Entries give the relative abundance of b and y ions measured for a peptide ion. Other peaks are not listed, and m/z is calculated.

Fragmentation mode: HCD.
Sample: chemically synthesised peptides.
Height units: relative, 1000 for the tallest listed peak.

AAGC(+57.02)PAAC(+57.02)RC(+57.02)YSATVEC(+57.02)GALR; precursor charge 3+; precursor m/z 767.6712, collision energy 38
peak_mz=143.081 | intensity=520 | ann=b2; peak_mz=175.119 | intensity=420 | ann=y1; peak_mz=200.103 | intensity=150 | ann=b3; peak_mz=288.203 | intensity=50 | ann=y2; peak_mz=359.240 | intensity=30 | ann=y3;
peak_mz=360.134 | intensity=50 | ann=b4; peak_mz=416.262 | intensity=120 | ann=y4; peak_mz=457.186 | intensity=30 | ann=b5; peak_mz=576.292 | intensity=300 | ann=y5; peak_mz=705.335 | intensity=240 | ann=y6;
peak_mz=771.861 | intensity=70 | ann=y13++; peak_mz=804.403 | intensity=180 | ann=y7; peak_mz=851.877 | intensity=100 | ann=y14++; peak_mz=887.395 | intensity=150 | ann=y15++; peak_mz=905.451 | intensity=170 | ann=y8;
peak_mz=922.914 | intensity=120 | ann=y16++; peak_mz=971.440 | intensity=1000 | ann=y17++; peak_mz=976.488 | intensity=130 | ann=y9; peak_mz=1051.455 | intensity=20 | ann=y18++; peak_mz=1063.520 | intensity=180 | ann=y10;
peak_mz=1079.966 | intensity=70 | ann=y19++; peak_mz=1115.485 | intensity=30 | ann=y20++; peak_mz=1226.583 | intensity=120 | ann=y11; peak_mz=1386.614 | intensity=120 | ann=y12

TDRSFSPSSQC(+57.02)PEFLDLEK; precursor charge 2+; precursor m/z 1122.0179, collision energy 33
peak_mz=147.113 | intensity=680 | ann=y1; peak_mz=276.155 | intensity=660 | ann=y2; peak_mz=373.183 | intensity=110 | ann=b3; peak_mz=389.239 | intensity=910 | ann=y3; peak_mz=460.215 | intensity=70 | ann=b4;
peak_mz=504.266 | intensity=900 | ann=y4; peak_mz=607.283 | intensity=320 | ann=b5; peak_mz=617.350 | intensity=340 | ann=y5; peak_mz=627.264 | intensity=110 | ann=b11++; peak_mz=694.315 | intensity=980 | ann=b6;
peak_mz=740.312 | intensity=200 | ann=b13++; peak_mz=764.419 | intensity=400 | ann=y6; peak_mz=813.846 | intensity=70 | ann=b14++; peak_mz=870.388 | intensity=70 | ann=b15++; peak_mz=878.400 | intensity=310 | ann=b8;
peak_mz=893.461 | intensity=70 | ann=y7; peak_mz=927.902 | intensity=80 | ann=b16++; peak_mz=965.432 | intensity=200 | ann=b9; peak_mz=990.514 | intensity=630 | ann=y8; peak_mz=1013.981 | intensity=310 | ann=y17++;
peak_mz=1093.491 | intensity=740 | ann=b10; peak_mz=1150.545 | intensity=200 | ann=y9; peak_mz=1253.521 | intensity=1000 | ann=b11; peak_mz=1479.617 | intensity=280 | ann=b13; peak_mz=1549.720 | intensity=80 | ann=y13

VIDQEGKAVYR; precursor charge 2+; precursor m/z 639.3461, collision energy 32
peak_mz=175.119 | intensity=231 | ann=y1; peak_mz=213.160 | intensity=179 | ann=b2; peak_mz=328.187 | intensity=77 | ann=b3; peak_mz=338.182 | intensity=128 | ann=y2; peak_mz=437.251 | intensity=77 | ann=y3;
peak_mz=456.245 | intensity=26 | ann=b4; peak_mz=475.756 | intensity=128 | ann=y8++; peak_mz=508.288 | intensity=256 | ann=y4; peak_mz=533.270 | intensity=513 | ann=y9++; peak_mz=585.288 | intensity=26 | ann=b5;
peak_mz=589.812 | intensity=282 | ann=y10++; peak_mz=636.383 | intensity=77 | ann=y5; peak_mz=693.404 | intensity=615 | ann=y6; peak_mz=822.447 | intensity=385 | ann=y7; peak_mz=841.441 | intensity=26 | ann=b8;
peak_mz=950.505 | intensity=333 | ann=y8; peak_mz=1065.532 | intensity=1000 | ann=y9; peak_mz=1178.616 | intensity=51 | ann=y10

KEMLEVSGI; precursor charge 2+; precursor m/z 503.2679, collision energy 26
peak_mz=132.102 | intensity=640 | ann=y1; peak_mz=189.123 | intensity=1000 | ann=y2; peak_mz=258.145 | intensity=140 | ann=b2; peak_mz=276.155 | intensity=780 | ann=y3; peak_mz=316.160 | intensity=30 | ann=b5++;
peak_mz=365.694 | intensity=40 | ann=b6++; peak_mz=375.224 | intensity=190 | ann=y4; peak_mz=389.185 | intensity=90 | ann=b3; peak_mz=409.210 | intensity=60 | ann=b7++; peak_mz=437.721 | intensity=20 | ann=b8++;
peak_mz=502.269 | intensity=230 | ann=b4; peak_mz=504.266 | intensity=80 | ann=y5; peak_mz=617.350 | intensity=30 | ann=y6; peak_mz=631.312 | intensity=460 | ann=b5; peak_mz=730.380 | intensity=840 | ann=b6;
peak_mz=817.412 | intensity=660 | ann=b7; peak_mz=874.434 | intensity=720 | ann=b8

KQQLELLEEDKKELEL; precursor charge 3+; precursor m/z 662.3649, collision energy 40
peak_mz=132.102 | intensity=781 | ann=y1; peak_mz=257.161 | intensity=375 | ann=b2; peak_mz=261.145 | intensity=31 | ann=y2; peak_mz=314.177 | intensity=62 | ann=b5++; peak_mz=374.229 | intensity=31 | ann=y3;
peak_mz=385.219 | intensity=375 | ann=b3; peak_mz=498.303 | intensity=500 | ann=b4; peak_mz=623.332 | intensity=62 | ann=y10++; peak_mz=627.346 | intensity=1000 | ann=b5; peak_mz=740.430 | intensity=781 | ann=b6;
peak_mz=744.396 | intensity=125 | ann=y12++; peak_mz=759.461 | intensity=94 | ann=y6; peak_mz=853.514 | intensity=156 | ann=b7; peak_mz=874.488 | intensity=62 | ann=y7; peak_mz=1003.531 | intensity=62 | ann=y8;
peak_mz=1132.573 | intensity=94 | ann=y9; peak_mz=1245.657 | intensity=62 | ann=y10

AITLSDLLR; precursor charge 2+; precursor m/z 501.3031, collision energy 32
peak_mz=175.119 | intensity=90 | ann=y1; peak_mz=185.128 | intensity=220 | ann=b2; peak_mz=286.176 | intensity=80 | ann=b3; peak_mz=288.203 | intensity=10 | ann=y2; peak_mz=401.287 | intensity=160 | ann=y3;
peak_mz=516.314 | intensity=80 | ann=y4; peak_mz=603.346 | intensity=630 | ann=y5; peak_mz=716.430 | intensity=270 | ann=y6; peak_mz=817.478 | intensity=1000 | ann=y7

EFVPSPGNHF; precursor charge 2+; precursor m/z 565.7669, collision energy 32
peak_mz=166.086 | intensity=300 | ann=y1; peak_mz=277.118 | intensity=820 | ann=b2; peak_mz=286.135 | intensity=70 | ann=y5++; peak_mz=303.145 | intensity=150 | ann=y2; peak_mz=329.651 | intensity=10 | ann=y6++;
peak_mz=376.187 | intensity=30 | ann=b3; peak_mz=378.177 | intensity=270 | ann=y7++; peak_mz=417.188 | intensity=50 | ann=y3; peak_mz=427.711 | intensity=20 | ann=y8++; peak_mz=474.210 | intensity=50 | ann=y4;
peak_mz=571.262 | intensity=1000 | ann=y5; peak_mz=658.294 | intensity=240 | ann=y6; peak_mz=755.347 | intensity=790 | ann=y7; peak_mz=854.416 | intensity=70 | ann=y8; peak_mz=965.448 | intensity=20 | ann=b9

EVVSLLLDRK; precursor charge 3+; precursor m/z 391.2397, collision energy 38
peak_mz=147.113 | intensity=70 | ann=y1; peak_mz=152.111 | intensity=20 | ann=y2++; peak_mz=229.118 | intensity=100 | ann=b2; peak_mz=266.166 | intensity=20 | ann=y4++; peak_mz=303.214 | intensity=480 | ann=y2;
peak_mz=322.708 | intensity=110 | ann=y5++; peak_mz=328.187 | intensity=10 | ann=b3; peak_mz=379.250 | intensity=30 | ann=y6++; peak_mz=418.241 | intensity=380 | ann=y3; peak_mz=422.766 | intensity=40 | ann=y7++;
peak_mz=531.325 | intensity=1000 | ann=y4; peak_mz=644.409 | intensity=940 | ann=y5; peak_mz=757.493 | intensity=160 | ann=y6; peak_mz=844.525 | intensity=250 | ann=y7

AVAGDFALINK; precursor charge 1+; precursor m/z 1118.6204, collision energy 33
peak_mz=147.113 | intensity=70 | ann=y1; peak_mz=171.113 | intensity=130 | ann=b2; peak_mz=242.150 | intensity=80 | ann=b3; peak_mz=261.156 | intensity=520 | ann=y2; peak_mz=299.171 | intensity=40 | ann=b4;
peak_mz=374.240 | intensity=340 | ann=y3; peak_mz=414.198 | intensity=290 | ann=b5; peak_mz=487.324 | intensity=540 | ann=y4; peak_mz=558.361 | intensity=330 | ann=y5; peak_mz=561.267 | intensity=510 | ann=b6;
peak_mz=632.304 | intensity=1000 | ann=b7; peak_mz=705.429 | intensity=290 | ann=y6; peak_mz=745.388 | intensity=640 | ann=b8; peak_mz=820.456 | intensity=40 | ann=y7; peak_mz=858.472 | intensity=130 | ann=b9;
peak_mz=877.478 | intensity=110 | ann=y8; peak_mz=948.515 | intensity=140 | ann=y9; peak_mz=972.515 | intensity=20 | ann=b10

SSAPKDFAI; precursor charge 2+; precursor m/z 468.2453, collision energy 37
peak_mz=132.102 | intensity=1000 | ann=y1; peak_mz=175.071 | intensity=440 | ann=b2; peak_mz=203.139 | intensity=180 | ann=y2; peak_mz=246.108 | intensity=60 | ann=b3; peak_mz=343.161 | intensity=50 | ann=b4;
peak_mz=345.695 | intensity=60 | ann=y6++; peak_mz=586.283 | intensity=230 | ann=b6; peak_mz=593.329 | intensity=150 | ann=y5; peak_mz=690.382 | intensity=340 | ann=y6; peak_mz=733.352 | intensity=200 | ann=b7;
peak_mz=761.419 | intensity=70 | ann=y7; peak_mz=804.389 | intensity=40 | ann=b8

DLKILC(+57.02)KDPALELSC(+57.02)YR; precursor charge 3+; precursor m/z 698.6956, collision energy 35
peak_mz=175.119 | intensity=320 | ann=y1; peak_mz=229.118 | intensity=120 | ann=b2; peak_mz=293.126 | intensity=30 | ann=y4++; peak_mz=338.182 | intensity=120 | ann=y2; peak_mz=349.668 | intensity=20 | ann=y5++;
peak_mz=357.213 | intensity=240 | ann=b3; peak_mz=436.257 | intensity=70 | ann=b7++; peak_mz=470.297 | intensity=610 | ann=b4; peak_mz=493.771 | intensity=260 | ann=b8++; peak_mz=498.213 | intensity=210 | ann=y3;
peak_mz=542.297 | intensity=60 | ann=b9++; peak_mz=554.776 | intensity=220 | ann=y9++; peak_mz=577.816 | intensity=100 | ann=b10++; peak_mz=583.381 | intensity=210 | ann=b5; peak_mz=585.245 | intensity=940 | ann=y4;
peak_mz=676.337 | intensity=100 | ann=y11++; peak_mz=698.329 | intensity=930 | ann=y5; peak_mz=698.879 | intensity=80 | ann=b12++; peak_mz=743.412 | intensity=90 | ann=b6; peak_mz=755.421 | intensity=120 | ann=b13++;
peak_mz=756.353 | intensity=120 | ann=y12++; peak_mz=812.895 | intensity=110 | ann=y13++; peak_mz=827.372 | intensity=1000 | ann=y6; peak_mz=869.437 | intensity=100 | ann=y14++; peak_mz=871.507 | intensity=60 | ann=b7;
peak_mz=933.484 | intensity=50 | ann=y15++; peak_mz=940.456 | intensity=600 | ann=y7; peak_mz=986.534 | intensity=90 | ann=b8; peak_mz=1011.493 | intensity=200 | ann=y8; peak_mz=1108.546 | intensity=620 | ann=y9;
peak_mz=1154.624 | intensity=30 | ann=b10; peak_mz=1223.573 | intensity=130 | ann=y10; peak_mz=1351.667 | intensity=20 | ann=y11

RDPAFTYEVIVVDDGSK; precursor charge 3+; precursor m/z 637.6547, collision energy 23
peak_mz=147.113 | intensity=40 | ann=y1; peak_mz=291.166 | intensity=51 | ann=y3; peak_mz=344.674 | intensity=30 | ann=b6++; peak_mz=360.182 | intensity=30 | ann=y7++; peak_mz=406.193 | intensity=61 | ann=y4;
peak_mz=416.724 | intensity=101 | ann=y8++; peak_mz=426.206 | intensity=81 | ann=b7++; peak_mz=440.225 | intensity=40 | ann=b4; peak_mz=466.258 | intensity=40 | ann=y9++; peak_mz=490.727 | intensity=434 | ann=b8++;
peak_mz=521.220 | intensity=242 | ann=y5; peak_mz=540.261 | intensity=485 | ann=b9++; peak_mz=587.294 | intensity=151 | ann=b5; peak_mz=596.803 | intensity=293 | ann=b10++; peak_mz=620.289 | intensity=748 | ann=y6;
peak_mz=646.338 | intensity=101 | ann=b11++; peak_mz=688.341 | intensity=273 | ann=b6; peak_mz=719.357 | intensity=1000 | ann=y7; peak_mz=820.414 | intensity=61 | ann=y15++; peak_mz=832.441 | intensity=748 | ann=y8;
peak_mz=851.405 | intensity=141 | ann=b7; peak_mz=931.509 | intensity=242 | ann=y9; peak_mz=980.447 | intensity=626 | ann=b8; peak_mz=1060.552 | intensity=91 | ann=y10; peak_mz=1079.516 | intensity=444 | ann=b9;
peak_mz=1192.600 | intensity=91 | ann=b10

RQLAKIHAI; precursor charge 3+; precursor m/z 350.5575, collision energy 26
peak_mz=132.102 | intensity=150 | ann=y1; peak_mz=203.139 | intensity=100 | ann=y2; peak_mz=285.167 | intensity=240 | ann=b2; peak_mz=291.192 | intensity=10 | ann=y5++; peak_mz=326.711 | intensity=10 | ann=y6++;
peak_mz=340.198 | intensity=110 | ann=y3; peak_mz=355.737 | intensity=20 | ann=b6++; peak_mz=398.251 | intensity=190 | ann=b3; peak_mz=424.267 | intensity=1000 | ann=b7++; peak_mz=453.282 | intensity=60 | ann=y4;
peak_mz=459.785 | intensity=310 | ann=b8++; peak_mz=469.288 | intensity=210 | ann=b4; peak_mz=581.377 | intensity=80 | ann=y5; peak_mz=597.383 | intensity=40 | ann=b5; peak_mz=652.414 | intensity=30 | ann=y6;
peak_mz=710.467 | intensity=30 | ann=b6

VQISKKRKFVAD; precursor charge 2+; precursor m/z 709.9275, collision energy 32
peak_mz=228.134 | intensity=1000 | ann=b2; peak_mz=341.218 | intensity=133 | ann=b3; peak_mz=428.250 | intensity=100 | ann=b4; peak_mz=539.822 | intensity=100 | ann=y9++; peak_mz=558.356 | intensity=233 | ann=b9++;
peak_mz=596.364 | intensity=467 | ann=y10++; peak_mz=607.890 | intensity=700 | ann=b10++; peak_mz=643.409 | intensity=767 | ann=b11++; peak_mz=660.393 | intensity=300 | ann=y11++; peak_mz=735.415 | intensity=133 | ann=y6;
peak_mz=863.510 | intensity=200 | ann=y7; peak_mz=968.636 | intensity=67 | ann=b8; peak_mz=991.605 | intensity=167 | ann=y8; peak_mz=1078.637 | intensity=567 | ann=y9; peak_mz=1191.721 | intensity=600 | ann=y10